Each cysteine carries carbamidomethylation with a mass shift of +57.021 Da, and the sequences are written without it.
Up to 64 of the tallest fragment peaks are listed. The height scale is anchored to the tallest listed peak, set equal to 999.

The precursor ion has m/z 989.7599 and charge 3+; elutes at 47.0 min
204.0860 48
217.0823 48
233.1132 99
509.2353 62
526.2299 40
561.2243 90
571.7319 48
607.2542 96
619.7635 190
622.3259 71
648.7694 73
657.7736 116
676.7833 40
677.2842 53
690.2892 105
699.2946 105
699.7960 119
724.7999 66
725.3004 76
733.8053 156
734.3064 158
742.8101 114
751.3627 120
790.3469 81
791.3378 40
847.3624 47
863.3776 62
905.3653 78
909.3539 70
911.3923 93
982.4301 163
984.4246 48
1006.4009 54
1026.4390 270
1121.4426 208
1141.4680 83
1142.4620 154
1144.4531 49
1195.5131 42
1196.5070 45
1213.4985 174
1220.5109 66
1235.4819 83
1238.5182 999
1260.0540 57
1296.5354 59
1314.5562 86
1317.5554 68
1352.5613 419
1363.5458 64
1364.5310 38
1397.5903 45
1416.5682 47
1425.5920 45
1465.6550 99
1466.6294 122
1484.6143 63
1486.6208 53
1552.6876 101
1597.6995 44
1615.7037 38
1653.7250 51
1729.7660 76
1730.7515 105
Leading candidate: LEEHLECACATTSLNPDYREEDTDV
Estimated probability: 0.99
Mods: only the fixed ones | Theoretical neutral mass: 2966.2546 Da | Matched intensity: 71% | Protein: Isoform Short of Platelet-derived growth factor subunit A (PDGFA, P04085-2) | Specificity: one end was not made by the enzyme
Peak labels: 217.0823 -> DT internal, 233.1132 -> y2, 509.2353 -> b4, 571.7319 -> b9++, 607.2542 -> b10++, 619.7635 -> y10++, 622.3259 -> b5, 648.7694 -> b11-H2O++, 657.7736 -> b11++, 676.7833 -> y11++, 677.2842 -> y11++ M+1, 699.2946 -> b12-H2O++, 699.7960 -> b12-H2O++ M+1, 742.8101 -> b13-H2O++, 751.3627 -> b6, 863.3776 -> y7, 911.3923 -> b7, 982.4301 -> b8, 984.4246 -> y17-H2O++, 1026.4390 -> y8, 1141.4680 -> y9, 1142.4620 -> b9, 1195.5131 -> b20++, 1213.4985 -> b10, 1220.5109 -> y10-H2O, 1238.5182 -> y10, 1260.0540 -> b21++, 1296.5354 -> b11-H2O, 1314.5562 -> b11, 1317.5554 -> b22++, 1352.5613 -> y11, 1397.5903 -> b12-H2O, 1425.5920 -> b24++, 1465.6550 -> y12, 1484.6143 -> b13-H2O, 1552.6876 -> y13, 1597.6995 -> b14-H2O, 1615.7037 -> b14, 1653.7250 -> y14, 1729.7660 -> b15

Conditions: The biological source of the sample is Homo sapiens. The proteins underwent trypsin digestion. Fragmentation by HCD; spectra measured on Q Exactive.